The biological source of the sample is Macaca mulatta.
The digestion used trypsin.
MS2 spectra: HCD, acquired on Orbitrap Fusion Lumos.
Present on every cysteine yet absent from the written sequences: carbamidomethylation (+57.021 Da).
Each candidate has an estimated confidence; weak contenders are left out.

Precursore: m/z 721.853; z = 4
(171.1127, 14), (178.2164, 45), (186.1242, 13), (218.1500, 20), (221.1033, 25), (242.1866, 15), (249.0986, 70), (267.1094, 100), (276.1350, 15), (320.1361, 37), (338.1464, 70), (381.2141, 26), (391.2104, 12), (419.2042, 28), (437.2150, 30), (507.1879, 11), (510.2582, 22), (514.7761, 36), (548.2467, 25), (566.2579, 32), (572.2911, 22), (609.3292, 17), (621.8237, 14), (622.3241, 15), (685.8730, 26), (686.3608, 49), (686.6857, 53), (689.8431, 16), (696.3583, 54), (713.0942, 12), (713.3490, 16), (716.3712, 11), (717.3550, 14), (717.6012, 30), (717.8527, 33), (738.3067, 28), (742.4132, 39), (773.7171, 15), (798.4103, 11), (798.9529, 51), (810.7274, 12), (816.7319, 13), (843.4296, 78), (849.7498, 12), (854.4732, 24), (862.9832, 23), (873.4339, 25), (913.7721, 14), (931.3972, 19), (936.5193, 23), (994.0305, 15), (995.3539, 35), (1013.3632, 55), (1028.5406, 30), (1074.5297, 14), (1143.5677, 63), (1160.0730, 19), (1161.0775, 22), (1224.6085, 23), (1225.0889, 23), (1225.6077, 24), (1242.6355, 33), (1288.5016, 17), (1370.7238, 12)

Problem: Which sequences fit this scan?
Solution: {"EHAVEGDCDFQLLKVN[Deamidated]GKFSVEYAK": "99%"}

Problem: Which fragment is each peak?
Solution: AV internal = 171.1127, GK internal = 186.1242, y2 = 218.1500, LK internal = 242.1866, b2-H2O = 249.0986, b2 = 267.1094, FQ internal = 276.1350, b3-H2O = 320.1361, b3 = 338.1464, y3 = 381.2141, b4-H2O = 419.2042, b4 = 437.2150, b9++ = 507.1879, y4 = 510.2582, y9++ = 514.7761, b5 = 566.2579, y10++ = 572.2911, y5 = 609.3292, y11++ = 621.8237, y11++ M+1 = 622.3241, y12++ = 685.8730, y6 = 696.3583, y18+++ = 716.3712, prec-H2O++++ = 717.3550, prec-NH3++++ = 717.6012, prec-NH3++++ M+1 = 717.8527, b7 = 738.3067, y13++ = 742.4132, y20+++ = 773.7171, y14++ = 798.9529, y21+++ = 816.7319, y7 = 843.4296, y22+++ = 849.7498, y15-NH3++ = 854.4732, y15++ = 862.9832, y23+++ = 873.4339, y16++ = 936.5193, y17++ = 994.0305, b9-H2O = 995.3539, b9 = 1013.3632, y9 = 1028.5406, y10 = 1143.5677, y20++ = 1160.0730, y21++ = 1224.6085, y11-NH3 = 1225.6077, y11 = 1242.6355, b11 = 1288.5016, y12 = 1370.7238

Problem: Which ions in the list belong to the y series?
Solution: y2, y3, y4, y5, y6, y7, y9, y10, y11, y12, y13, y14, y15, y16, y17, y18, y20, y21, y22 and y23.

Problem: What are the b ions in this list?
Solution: b2, b3, b4, b5, b7, b9 and b11.

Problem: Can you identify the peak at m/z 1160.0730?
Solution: The ion at m/z 1160.0730 is y20++, corresponding to the last 20 residues (GDCDFQLLKVNGKFSVEYAK), charge 2+.